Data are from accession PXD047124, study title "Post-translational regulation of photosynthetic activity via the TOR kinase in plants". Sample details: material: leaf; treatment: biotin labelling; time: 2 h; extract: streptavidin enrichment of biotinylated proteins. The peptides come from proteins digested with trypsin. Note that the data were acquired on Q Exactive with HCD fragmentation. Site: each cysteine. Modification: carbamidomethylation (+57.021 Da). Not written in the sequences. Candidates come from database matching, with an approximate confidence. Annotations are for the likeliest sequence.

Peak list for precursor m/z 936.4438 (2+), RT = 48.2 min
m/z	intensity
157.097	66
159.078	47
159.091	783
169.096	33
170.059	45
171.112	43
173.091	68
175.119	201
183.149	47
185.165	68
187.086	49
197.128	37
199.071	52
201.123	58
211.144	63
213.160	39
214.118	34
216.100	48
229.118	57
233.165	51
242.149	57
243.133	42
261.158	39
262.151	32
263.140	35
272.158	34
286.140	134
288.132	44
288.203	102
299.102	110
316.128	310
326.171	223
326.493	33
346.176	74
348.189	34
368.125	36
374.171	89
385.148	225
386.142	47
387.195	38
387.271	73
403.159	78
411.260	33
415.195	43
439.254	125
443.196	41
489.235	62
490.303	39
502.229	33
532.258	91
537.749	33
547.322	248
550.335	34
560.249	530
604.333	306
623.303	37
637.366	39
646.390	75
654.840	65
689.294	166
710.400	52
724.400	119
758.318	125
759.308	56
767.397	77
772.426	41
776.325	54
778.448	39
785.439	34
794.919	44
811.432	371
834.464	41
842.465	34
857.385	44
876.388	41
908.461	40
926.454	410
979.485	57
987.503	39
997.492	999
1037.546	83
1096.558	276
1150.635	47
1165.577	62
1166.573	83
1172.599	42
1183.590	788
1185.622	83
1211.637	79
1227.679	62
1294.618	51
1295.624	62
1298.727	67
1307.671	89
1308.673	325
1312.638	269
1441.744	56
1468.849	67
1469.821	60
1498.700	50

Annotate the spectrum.
159.091 is imm W; 171.112 is internal VA; 175.119 is y1+; 185.165 is internal VI-CO; 213.160 is internal VI; 263.140 is internal YV; 286.140 is internal VAD; 288.132 is internal WE-CO; 288.203 is y2+; 316.128 is internal WE; 346.176 is a3+; 374.171 is b3+; 385.148 is internal WES-H2O; 387.271 is y3+; 403.159 is internal WES; 415.195 is internal VWE; 502.229 is internal VWES; 532.258 is a4+; 550.335 is y4+; 560.249 is b4+; 637.366 is y5+; 689.294 is b5+; 724.400 is y6+; 758.318 is b6-H2O+; 776.325 is b6+; 811.432 is y7+; 857.385 is b7-H2O+; 926.454 is y8+; 979.485 is y9-H2O+; 997.492 is y9+; 1096.558 is y10+; 1165.577 is y11-H2O+; 1166.573 is y11-NH3+; 1183.590 is y11+; 1294.618 is y12-H2O+; 1295.624 is y12-H2O+ isotope; 1312.638 is y12+

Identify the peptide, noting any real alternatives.
1. [Gln->pyro-Glu]-QYVWESVADSSSYVIR - 99%

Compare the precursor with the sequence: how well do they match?
Compared with the calculated m/z (936.4441), the error amounts to -0.4 ppm.

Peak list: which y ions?
y1, y2, y3, y4, y5, y6, y7, y8, y9, y10, y11 and y12.